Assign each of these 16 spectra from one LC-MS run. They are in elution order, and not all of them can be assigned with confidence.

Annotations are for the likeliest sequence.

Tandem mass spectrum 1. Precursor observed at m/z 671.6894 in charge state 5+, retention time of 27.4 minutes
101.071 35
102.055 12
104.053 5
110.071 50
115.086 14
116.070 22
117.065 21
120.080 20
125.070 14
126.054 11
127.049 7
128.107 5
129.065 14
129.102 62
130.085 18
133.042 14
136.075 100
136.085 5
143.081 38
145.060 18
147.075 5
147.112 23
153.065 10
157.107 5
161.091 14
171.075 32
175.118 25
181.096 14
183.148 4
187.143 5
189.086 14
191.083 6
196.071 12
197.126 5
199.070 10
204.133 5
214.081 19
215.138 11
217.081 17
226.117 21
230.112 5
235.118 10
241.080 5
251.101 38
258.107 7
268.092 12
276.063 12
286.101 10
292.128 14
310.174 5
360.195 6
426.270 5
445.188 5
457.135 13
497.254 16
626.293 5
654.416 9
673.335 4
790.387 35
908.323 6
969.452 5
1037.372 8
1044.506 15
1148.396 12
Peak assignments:
m/z 175.118: y1 +R
m/z 360.195: y3 +QG
m/z 497.254: y4 +H
m/z 626.293: y5 +E
m/z 673.335: y11(2+)
m/z 790.387: y13(2+) +PH
m/z 969.452: y16(2+) +KDD
m/z 145.060: b2 +GS
m/z 157.107: y1-H2O
m/z 127.049: b2-H2O
m/z 214.081: b3-H2O
m/z 117.065: a2
m/z 101.071: imm. Q
m/z 102.055: imm. E
m/z 104.053: imm. M
m/z 110.071: imm. H
m/z 136.075: imm. Y
Interpretation: GSSTDYQESMDTDKDDPHGRLEYTEHQGR [90%]
Protein's organism: Homo sapiens
Measured neutral mass: 3353.411 Da

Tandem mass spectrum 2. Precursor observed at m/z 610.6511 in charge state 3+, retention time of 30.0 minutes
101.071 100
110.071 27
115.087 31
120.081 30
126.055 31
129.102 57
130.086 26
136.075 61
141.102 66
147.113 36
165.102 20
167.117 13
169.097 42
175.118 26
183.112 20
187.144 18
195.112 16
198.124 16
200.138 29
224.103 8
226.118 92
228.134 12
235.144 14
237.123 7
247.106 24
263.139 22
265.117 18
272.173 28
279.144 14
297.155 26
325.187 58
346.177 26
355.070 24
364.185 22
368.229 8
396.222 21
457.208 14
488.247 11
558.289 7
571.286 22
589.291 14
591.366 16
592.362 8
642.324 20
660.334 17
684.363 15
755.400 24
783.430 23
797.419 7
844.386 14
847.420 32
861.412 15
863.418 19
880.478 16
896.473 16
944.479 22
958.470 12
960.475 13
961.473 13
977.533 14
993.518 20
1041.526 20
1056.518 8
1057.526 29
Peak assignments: -
Interpretation: unidentified
Measured neutral mass: 1828.931 Da

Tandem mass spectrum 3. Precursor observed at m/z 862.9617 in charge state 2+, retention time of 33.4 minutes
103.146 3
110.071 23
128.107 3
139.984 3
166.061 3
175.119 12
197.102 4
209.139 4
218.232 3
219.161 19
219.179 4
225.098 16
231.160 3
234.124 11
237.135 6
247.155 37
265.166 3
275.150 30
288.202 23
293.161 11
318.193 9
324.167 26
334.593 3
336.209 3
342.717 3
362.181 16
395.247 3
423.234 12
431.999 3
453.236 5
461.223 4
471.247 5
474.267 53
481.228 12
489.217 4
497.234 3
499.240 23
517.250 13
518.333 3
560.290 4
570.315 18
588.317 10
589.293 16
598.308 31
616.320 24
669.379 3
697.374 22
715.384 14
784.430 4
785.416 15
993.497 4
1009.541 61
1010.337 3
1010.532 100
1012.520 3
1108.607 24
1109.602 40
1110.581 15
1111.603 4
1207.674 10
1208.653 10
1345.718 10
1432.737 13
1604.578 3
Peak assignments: -
Interpretation: no peptide assigned
Measured neutral mass: 1723.909 Da

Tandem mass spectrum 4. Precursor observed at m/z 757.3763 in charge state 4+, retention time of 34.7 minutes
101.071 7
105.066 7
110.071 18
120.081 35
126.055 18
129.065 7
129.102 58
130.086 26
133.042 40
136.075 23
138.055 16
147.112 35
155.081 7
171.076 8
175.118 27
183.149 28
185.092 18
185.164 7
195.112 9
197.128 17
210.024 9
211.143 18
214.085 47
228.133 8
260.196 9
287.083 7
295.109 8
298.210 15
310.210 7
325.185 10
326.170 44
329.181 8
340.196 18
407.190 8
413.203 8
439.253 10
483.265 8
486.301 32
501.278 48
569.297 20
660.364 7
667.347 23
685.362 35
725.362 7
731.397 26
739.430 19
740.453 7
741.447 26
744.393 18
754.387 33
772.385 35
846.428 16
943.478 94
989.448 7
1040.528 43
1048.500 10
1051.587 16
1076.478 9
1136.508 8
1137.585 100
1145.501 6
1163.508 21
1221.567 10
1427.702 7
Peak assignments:
m/z 147.112: y1 +K
m/z 486.301: y5
m/z 660.364: y7 +SS
m/z 731.397: y8 +A
m/z 846.428: y9 +D
m/z 943.478: y10 +P
m/z 1040.528: y11 +P
m/z 1137.585: y12 +P
m/z 569.297: y12(2+)
m/z 501.278: b5
m/z 685.362: b7 +PS
m/z 772.385: b8 +S
m/z 989.448: b10 +C(cam)G
m/z 1076.478: b11 +S
m/z 1163.508: b12 +S
m/z 129.102: y1-H2O
m/z 130.086: y1-NH3
m/z 483.265: b5-H2O
m/z 667.347: b7-H2O
m/z 754.387: b8-H2O
m/z 1145.501: b12-H2O
m/z 744.393: a8
m/z 155.081: PG internal
m/z 183.149: PL-CO internal
m/z 185.092: SP internal
m/z 195.112: PP internal
m/z 211.143: PL internal
m/z 228.133: LN internal
m/z 325.185: PLN internal
m/z 329.181: NIT internal
m/z 340.196: PGGK internal
m/z 407.190: PPPD internal
m/z 133.042: imm. C(cam)
Interpretation: IRGSSPSSC(cam)GSSPLNITSTPPPDASSPGGKK [90%]
Protein's organism: Homo sapiens
Measured neutral mass: 3025.476 Da

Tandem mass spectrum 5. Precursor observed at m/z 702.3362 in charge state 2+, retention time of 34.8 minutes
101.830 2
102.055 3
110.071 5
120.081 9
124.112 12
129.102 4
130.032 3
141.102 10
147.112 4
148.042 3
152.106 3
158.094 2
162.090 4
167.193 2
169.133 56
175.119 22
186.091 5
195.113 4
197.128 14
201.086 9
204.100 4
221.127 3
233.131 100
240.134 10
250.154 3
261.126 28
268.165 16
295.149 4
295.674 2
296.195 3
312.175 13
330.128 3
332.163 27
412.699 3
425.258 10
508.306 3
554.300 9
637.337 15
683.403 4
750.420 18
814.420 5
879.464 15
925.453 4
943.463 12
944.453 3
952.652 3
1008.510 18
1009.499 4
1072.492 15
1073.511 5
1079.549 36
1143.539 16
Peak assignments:
m/z 175.119: y1 +R
m/z 312.175: y2 +H
m/z 425.258: y3 +I
m/z 554.300: y4 +E
m/z 814.420: y6 +IM(ox)
m/z 943.463: y7 +E
m/z 1072.492: y8 +E
m/z 1143.539: y9 +A
m/z 261.126: b2 +M(ox)I
m/z 332.163: b3 +A
m/z 158.094: y1-NH3
m/z 295.149: y2-NH3
m/z 637.337: y5-CH4SO
m/z 750.420: y6-CH4SO
m/z 879.464: y7-CH4SO
m/z 925.453: y7-H2O
m/z 1008.510: y8-CH4SO
m/z 1079.549: y9-CH4SO
m/z 197.128: b2-CH4SO
m/z 268.165: b3-CH4SO
m/z 233.131: a2
m/z 201.086: AE internal
m/z 330.128: AEE internal
m/z 102.055: imm. E
m/z 110.071: imm. H
Interpretation: M(ox)IAEEIM(ox)EIHR [99%]
Protein's organism: Homo sapiens
Measured neutral mass: 1402.658 Da

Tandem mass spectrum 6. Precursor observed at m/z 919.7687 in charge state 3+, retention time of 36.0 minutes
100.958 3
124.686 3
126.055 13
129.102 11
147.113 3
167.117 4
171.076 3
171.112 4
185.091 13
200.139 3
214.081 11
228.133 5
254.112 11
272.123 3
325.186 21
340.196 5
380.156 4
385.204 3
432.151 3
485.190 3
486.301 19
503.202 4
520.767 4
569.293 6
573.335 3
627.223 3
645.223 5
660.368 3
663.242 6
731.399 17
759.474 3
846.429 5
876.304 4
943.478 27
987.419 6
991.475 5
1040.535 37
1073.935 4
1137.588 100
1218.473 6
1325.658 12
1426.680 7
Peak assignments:
m/z 147.113: y1 +K
m/z 486.301: y5
m/z 573.335: y6 +S
m/z 660.368: y7 +S
m/z 731.399: y8 +A
m/z 846.429: y9 +D
m/z 943.478: y10 +P
m/z 1040.535: y11 +P
m/z 520.767: y11(2+)
m/z 1137.588: y12 +P
m/z 569.293: y12(2+)
m/z 1325.658: y14 +ST
m/z 503.202: b6
m/z 663.242: b7 +C(cam)
m/z 129.102: y1-H2O
m/z 214.081: b3-H2O
m/z 485.190: b6-H2O
m/z 645.223: b7-H2O
m/z 876.304: b10-H2O
m/z 185.091: SP internal
m/z 200.139: LN-CO internal
m/z 228.133: LN internal
m/z 254.112: SSP-H2O internal
m/z 272.123: SSP internal
m/z 325.186: PLN internal
m/z 340.196: PGGK internal
m/z 385.204: SSPL internal
m/z 432.151: PSSC(cam) internal
Interpretation: GSSPSSC(cam)GSSPLNITSTPPPDASSPGGKK [90%]
Protein's organism: Homo sapiens
Measured neutral mass: 2756.284 Da

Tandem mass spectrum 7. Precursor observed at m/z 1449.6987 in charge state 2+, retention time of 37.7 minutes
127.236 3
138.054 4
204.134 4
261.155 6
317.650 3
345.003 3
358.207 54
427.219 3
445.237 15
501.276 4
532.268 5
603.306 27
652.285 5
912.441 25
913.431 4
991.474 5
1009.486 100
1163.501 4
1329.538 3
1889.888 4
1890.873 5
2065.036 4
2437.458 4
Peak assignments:
m/z 204.134: y2 +GK
m/z 261.155: y3 +G
m/z 358.207: y4 +P
m/z 445.237: y5 +S
m/z 532.268: y6 +S
m/z 603.306: y7 +A
m/z 912.441: y10 +PPD
m/z 1009.486: y11 +P
m/z 501.276: b5
m/z 1163.501: b12
m/z 1889.888: b19
m/z 991.474: y11-H2O
Interpretation: IRGSSPSSC(cam)GSSPLNITSTPPPDASSPGGK [90%]
Protein's organism: Homo sapiens
Measured neutral mass: 2897.383 Da

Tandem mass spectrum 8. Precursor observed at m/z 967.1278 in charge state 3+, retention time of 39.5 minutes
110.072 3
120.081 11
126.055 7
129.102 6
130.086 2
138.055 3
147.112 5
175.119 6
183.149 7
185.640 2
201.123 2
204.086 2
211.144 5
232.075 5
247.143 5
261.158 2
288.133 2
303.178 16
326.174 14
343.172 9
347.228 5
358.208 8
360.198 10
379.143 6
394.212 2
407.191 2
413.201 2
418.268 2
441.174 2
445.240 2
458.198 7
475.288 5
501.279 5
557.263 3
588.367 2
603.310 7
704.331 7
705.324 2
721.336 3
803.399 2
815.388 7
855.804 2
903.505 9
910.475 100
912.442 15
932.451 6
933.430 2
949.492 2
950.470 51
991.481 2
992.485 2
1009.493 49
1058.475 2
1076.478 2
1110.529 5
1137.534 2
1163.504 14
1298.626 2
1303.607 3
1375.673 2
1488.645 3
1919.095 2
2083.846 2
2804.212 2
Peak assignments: -
Interpretation: no peptide assigned
Measured neutral mass: 2898.362 Da

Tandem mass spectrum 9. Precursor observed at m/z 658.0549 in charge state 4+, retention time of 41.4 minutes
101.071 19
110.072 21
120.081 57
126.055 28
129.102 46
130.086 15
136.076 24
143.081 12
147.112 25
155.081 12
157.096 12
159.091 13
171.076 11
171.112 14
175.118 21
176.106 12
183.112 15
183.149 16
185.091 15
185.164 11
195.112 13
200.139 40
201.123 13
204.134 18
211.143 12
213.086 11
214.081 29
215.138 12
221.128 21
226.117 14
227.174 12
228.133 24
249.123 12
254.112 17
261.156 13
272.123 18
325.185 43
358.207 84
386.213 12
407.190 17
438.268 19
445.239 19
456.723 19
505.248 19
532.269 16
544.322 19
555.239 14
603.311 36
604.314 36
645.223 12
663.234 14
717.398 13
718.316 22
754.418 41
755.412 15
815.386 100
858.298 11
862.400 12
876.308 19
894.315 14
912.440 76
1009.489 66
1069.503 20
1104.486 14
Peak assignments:
m/z 147.112: y1 +K
m/z 204.134: y2 +G
m/z 261.156: y3 +G
m/z 358.207: y4 +P
m/z 445.239: y5 +S
m/z 532.269: y6 +S
m/z 603.311: y7 +A
m/z 815.386: y9 +PD
m/z 912.440: y10 +P
m/z 456.723: y10(2+)
m/z 1009.489: y11 +P
m/z 505.248: y11(2+)
m/z 663.234: b7
m/z 894.315: b10 +GSS
m/z 129.102: y1-H2O
m/z 130.086: y1-NH3
m/z 214.081: b3-H2O
m/z 645.223: b7-H2O
m/z 876.308: b10-H2O
m/z 155.081: PG internal
m/z 157.096: SP-CO internal
m/z 183.149: PL-CO internal
m/z 185.091: SP internal
m/z 195.112: PP internal
m/z 200.139: LN-CO internal
m/z 211.143: PL internal
m/z 213.086: PD internal
m/z 215.138: IT internal
m/z 228.133: LN internal
m/z 254.112: SSP-H2O internal
m/z 272.123: SSP internal
m/z 325.185: PLN internal
m/z 407.190: PPPD internal
m/z 438.268: PLNI internal
m/z 555.239: PPDASS internal
Interpretation: GSSPSSC(cam)GSSPLNITSTPPPDASSPGGK [90%]
Protein's organism: Homo sapiens
Measured neutral mass: 2628.190 Da

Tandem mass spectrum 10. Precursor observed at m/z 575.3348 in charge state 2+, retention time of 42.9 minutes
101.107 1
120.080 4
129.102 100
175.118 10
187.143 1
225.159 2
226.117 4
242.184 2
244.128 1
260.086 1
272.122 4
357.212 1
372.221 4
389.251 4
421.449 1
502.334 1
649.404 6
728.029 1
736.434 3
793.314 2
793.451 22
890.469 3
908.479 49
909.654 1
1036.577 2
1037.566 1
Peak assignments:
m/z 175.118: y1 +R
m/z 389.251: y3 +TL
m/z 502.334: y4 +I
m/z 649.404: y5 +F
m/z 736.434: y6 +S
m/z 793.451: y7 +G
m/z 908.479: y8 +D
m/z 1036.577: y9 +K
m/z 242.184: b2 +IK
m/z 357.212: b3 +D
m/z 372.221: y3-NH3
m/z 890.469: y8-H2O
m/z 225.159: b2-NH3
m/z 244.128: KD internal
m/z 260.086: DGS internal
m/z 101.107: imm. K
m/z 120.080: imm. F
Interpretation: IKDGSFITLR [99%]
Protein's organism: Homo sapiens
Measured neutral mass: 1148.655 Da

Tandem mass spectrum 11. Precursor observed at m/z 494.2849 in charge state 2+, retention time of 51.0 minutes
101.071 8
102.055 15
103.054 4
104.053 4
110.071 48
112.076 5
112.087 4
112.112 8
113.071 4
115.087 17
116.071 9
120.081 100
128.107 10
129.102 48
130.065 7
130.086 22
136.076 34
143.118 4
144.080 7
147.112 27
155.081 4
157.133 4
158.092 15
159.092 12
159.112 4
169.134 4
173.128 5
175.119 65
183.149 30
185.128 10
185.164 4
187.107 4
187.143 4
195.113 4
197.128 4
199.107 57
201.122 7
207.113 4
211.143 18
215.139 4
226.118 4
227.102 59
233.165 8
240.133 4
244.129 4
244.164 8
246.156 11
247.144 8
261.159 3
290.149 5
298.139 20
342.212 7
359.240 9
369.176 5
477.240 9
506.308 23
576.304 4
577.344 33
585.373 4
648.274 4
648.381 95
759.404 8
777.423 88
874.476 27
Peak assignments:
m/z 175.119: y1 +R
m/z 246.156: y2 +A
m/z 359.240: y3 +L
m/z 506.308: y4 +F
m/z 577.344: y5 +A
m/z 648.381: y6 +A
m/z 777.423: y7 +E
m/z 874.476: y8 +P
m/z 211.143: b2 +LP
m/z 158.092: y1-NH3
m/z 342.212: y3-NH3
m/z 183.149: a2
m/z 157.133: LA-CO internal
m/z 185.128: LA internal
m/z 199.107: PE-CO internal
m/z 227.102: PE internal
m/z 233.165: FL-CO internal
m/z 261.159: FL internal
m/z 290.149: AAF internal
m/z 298.139: PEA internal
m/z 369.176: PEAA internal
m/z 102.055: imm. E
m/z 112.087: imm. R-NH3
m/z 120.081: imm. F
Interpretation: LPEAAFLAR [99%]
Protein's organism: Homo sapiens
Measured neutral mass: 986.555 Da

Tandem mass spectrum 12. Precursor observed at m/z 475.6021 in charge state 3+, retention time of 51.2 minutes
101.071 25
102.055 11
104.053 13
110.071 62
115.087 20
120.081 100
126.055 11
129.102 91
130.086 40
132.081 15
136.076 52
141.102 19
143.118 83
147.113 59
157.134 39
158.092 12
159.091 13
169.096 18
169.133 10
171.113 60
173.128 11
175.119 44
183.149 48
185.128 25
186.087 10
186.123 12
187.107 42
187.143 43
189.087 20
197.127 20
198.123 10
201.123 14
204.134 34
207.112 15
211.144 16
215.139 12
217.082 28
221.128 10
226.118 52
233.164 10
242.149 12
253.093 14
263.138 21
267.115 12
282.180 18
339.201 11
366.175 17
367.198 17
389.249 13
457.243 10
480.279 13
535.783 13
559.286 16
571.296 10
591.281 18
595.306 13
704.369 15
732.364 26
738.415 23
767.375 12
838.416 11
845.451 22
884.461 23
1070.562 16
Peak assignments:
m/z 147.113: y1 +K
m/z 204.134: y2 +G
m/z 367.198: y3 +Y
m/z 480.279: y4 +L
m/z 595.306: y5 +D
m/z 732.364: y6 +H
m/z 845.451: y7 +I
m/z 1070.562: y9 +PQ
m/z 535.783: y9(2+)
m/z 571.296: y10(2+) +A
m/z 171.113: b2 +LG
m/z 129.102: y1-H2O
m/z 130.086: y1-NH3
m/z 186.123: y2-H2O
m/z 187.107: y2-NH3
m/z 143.118: a2
m/z 242.149: GLA internal
m/z 282.180: LAP internal
m/z 339.201: PQI internal
m/z 366.175: IHD internal
m/z 704.369: PQIHDL internal
m/z 101.071: imm. Q
m/z 110.071: imm. H
m/z 136.076: imm. Y
Interpretation: LGLAPQIHDLYGK [99%]
Protein's organism: Homo sapiens
Measured neutral mass: 1423.784 Da

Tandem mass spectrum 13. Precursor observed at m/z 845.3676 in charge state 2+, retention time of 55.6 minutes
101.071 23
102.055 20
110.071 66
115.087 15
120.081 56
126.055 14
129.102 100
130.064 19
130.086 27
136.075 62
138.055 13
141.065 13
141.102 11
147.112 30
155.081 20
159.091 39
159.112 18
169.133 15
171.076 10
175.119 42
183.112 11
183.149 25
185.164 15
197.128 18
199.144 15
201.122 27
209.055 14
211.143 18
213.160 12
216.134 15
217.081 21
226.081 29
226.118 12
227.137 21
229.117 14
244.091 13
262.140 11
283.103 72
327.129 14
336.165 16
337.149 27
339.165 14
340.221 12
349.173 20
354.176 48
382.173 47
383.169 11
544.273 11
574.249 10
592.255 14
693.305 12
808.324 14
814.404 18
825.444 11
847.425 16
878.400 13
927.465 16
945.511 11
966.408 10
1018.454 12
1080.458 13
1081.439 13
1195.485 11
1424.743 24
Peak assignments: -
Interpretation: no peptide assigned
Measured neutral mass: 1688.721 Da

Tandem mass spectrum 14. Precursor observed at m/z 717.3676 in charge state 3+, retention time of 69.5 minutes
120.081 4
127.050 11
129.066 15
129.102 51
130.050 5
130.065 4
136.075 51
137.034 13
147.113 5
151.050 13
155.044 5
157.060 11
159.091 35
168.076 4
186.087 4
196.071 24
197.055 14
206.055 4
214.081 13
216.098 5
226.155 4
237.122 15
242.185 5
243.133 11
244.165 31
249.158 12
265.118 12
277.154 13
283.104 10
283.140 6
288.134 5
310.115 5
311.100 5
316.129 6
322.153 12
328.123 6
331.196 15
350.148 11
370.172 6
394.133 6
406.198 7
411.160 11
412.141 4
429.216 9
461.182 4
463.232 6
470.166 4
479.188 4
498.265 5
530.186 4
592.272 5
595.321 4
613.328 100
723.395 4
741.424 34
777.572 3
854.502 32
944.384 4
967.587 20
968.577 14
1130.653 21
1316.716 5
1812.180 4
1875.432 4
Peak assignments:
m/z 147.113: y1 +K
m/z 244.165: y2 +P
m/z 331.196: y3 +S
m/z 243.133: b2 +EL
m/z 429.216: b3 +W
m/z 129.102: y1-H2O
m/z 226.155: y2-H2O
m/z 136.075: imm. Y
m/z 159.091: imm. W
Interpretation: ELWQRKQEGTATLYDSPK [80%]
Measured neutral mass: 2149.081 Da

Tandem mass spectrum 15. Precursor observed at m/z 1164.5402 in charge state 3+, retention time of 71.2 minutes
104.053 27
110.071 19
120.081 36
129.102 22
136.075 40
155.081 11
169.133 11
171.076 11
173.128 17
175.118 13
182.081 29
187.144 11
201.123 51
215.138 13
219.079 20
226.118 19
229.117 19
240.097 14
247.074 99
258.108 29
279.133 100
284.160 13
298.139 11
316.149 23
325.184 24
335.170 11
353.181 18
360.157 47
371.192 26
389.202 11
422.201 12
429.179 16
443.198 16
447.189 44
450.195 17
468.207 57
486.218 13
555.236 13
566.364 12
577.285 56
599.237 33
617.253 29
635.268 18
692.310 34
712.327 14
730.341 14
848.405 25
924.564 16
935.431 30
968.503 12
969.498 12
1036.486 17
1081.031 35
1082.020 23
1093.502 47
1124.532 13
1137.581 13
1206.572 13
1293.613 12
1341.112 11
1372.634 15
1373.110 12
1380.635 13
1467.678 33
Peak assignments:
m/z 577.285: y4
m/z 692.310: y5 +D
m/z 848.405: y7 +GV
m/z 935.431: y8 +S
m/z 1036.486: y9 +T
m/z 1093.502: y10 +G
m/z 1206.572: y11 +L
m/z 1293.613: y12 +S
m/z 1380.635: y13 +S
m/z 1467.678: y14 +S
m/z 1081.031: y21(2+)
m/z 1124.532: y22(2+) +S
m/z 1372.634: y26(2+)
m/z 247.074: b2 +MD
m/z 360.157: b3 +I
m/z 447.189: b4 +S
m/z 635.268: b6 +ST
m/z 129.102: y1-H2O
m/z 429.179: b4-H2O
m/z 617.253: b6-H2O
m/z 730.341: b7-H2O
m/z 219.079: a2
m/z 155.081: PG internal
m/z 173.128: IS-CO internal
m/z 187.144: TI-CO internal
m/z 201.123: IS internal
m/z 215.138: TI internal
m/z 229.117: DI internal
m/z 298.139: DIS-H2O internal
m/z 316.149: DIS internal
m/z 353.181: PGPT internal
m/z 389.202: ISST internal
m/z 468.207: PGPTD internal
m/z 104.053: imm. M
m/z 120.081: imm. F
Interpretation: MDISSTISDFM(ox)SPGPTDLLSSSLGTSGVDC(cam)NRK [99%]
Protein's organism: Homo sapiens
Measured neutral mass: 3490.599 Da

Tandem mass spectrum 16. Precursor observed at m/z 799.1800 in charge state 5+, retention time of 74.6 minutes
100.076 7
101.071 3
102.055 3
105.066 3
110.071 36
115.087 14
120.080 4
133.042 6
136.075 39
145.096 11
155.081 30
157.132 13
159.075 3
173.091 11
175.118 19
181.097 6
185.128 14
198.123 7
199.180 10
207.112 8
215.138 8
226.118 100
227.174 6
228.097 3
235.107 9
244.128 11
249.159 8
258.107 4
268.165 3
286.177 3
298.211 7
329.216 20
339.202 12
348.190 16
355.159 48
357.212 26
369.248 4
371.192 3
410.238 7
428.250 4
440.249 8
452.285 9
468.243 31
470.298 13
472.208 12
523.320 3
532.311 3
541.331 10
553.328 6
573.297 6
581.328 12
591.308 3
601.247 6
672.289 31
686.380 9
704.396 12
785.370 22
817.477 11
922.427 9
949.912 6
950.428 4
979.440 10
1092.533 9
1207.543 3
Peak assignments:
m/z 175.118: y1 +R
m/z 472.208: y3 +C(cam)H
m/z 601.247: y4 +E
m/z 672.289: y5 +A
m/z 785.370: y6 +L
m/z 922.427: y7 +H
m/z 979.440: y8 +G
m/z 1092.533: y9 +I
m/z 173.091: b2 +AT
m/z 244.128: b3 +A
m/z 357.212: b4 +I
m/z 470.298: b5 +L
m/z 541.331: b6 +A
m/z 704.396: b7 +Y
m/z 817.477: b8 +L
m/z 228.097: y3-NH3(2+)
m/z 155.081: b2-H2O
m/z 226.118: b3-H2O
m/z 339.202: b4-H2O
m/z 452.285: b5-H2O
m/z 523.320: b6-H2O
m/z 686.380: b7-H2O
m/z 145.096: a2
m/z 329.216: a4
m/z 157.132: AI-CO internal
m/z 159.075: GT internal
m/z 185.128: AI internal
m/z 199.180: IL-CO internal
m/z 207.112: AY-CO internal
m/z 227.174: IL internal
m/z 235.107: AY internal
m/z 258.107: QE internal
m/z 268.165: TAI-H2O internal
m/z 286.177: TAI internal
m/z 298.211: AIL internal
m/z 348.190: LAY internal
m/z 355.159: PQE internal
m/z 369.248: AILA internal
m/z 371.192: QEL internal
m/z 468.243: LPQE internal
m/z 581.328: PQELL internal
m/z 101.071: imm. Q
m/z 102.055: imm. E
m/z 110.071: imm. H
m/z 120.080: imm. F
m/z 133.042: imm. C(cam)
m/z 136.075: imm. Y
Interpretation: ATAILAYLPQELLGTSC(cam)YEYFHQDDIGHLAEC(cam)HR [90%]
Protein's organism: Homo sapiens
Measured neutral mass: 3990.864 Da

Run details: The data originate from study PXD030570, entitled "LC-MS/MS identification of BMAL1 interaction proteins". Organism: Homo sapiens. The study examines how the circadian clock protein BMAL1 protects primate mesenchymal progenitor cells from aging by stabilizing heterochromatin and silencing LINE1. This dataset identifies BMAL1-interacting proteins by pull-down with BMAL1 as bait compared with a luciferase (Luc) control, followed by LC-MS/MS. Protein cleavage by trypsin. Instrument: Q Exactive; fragmentation: HCD.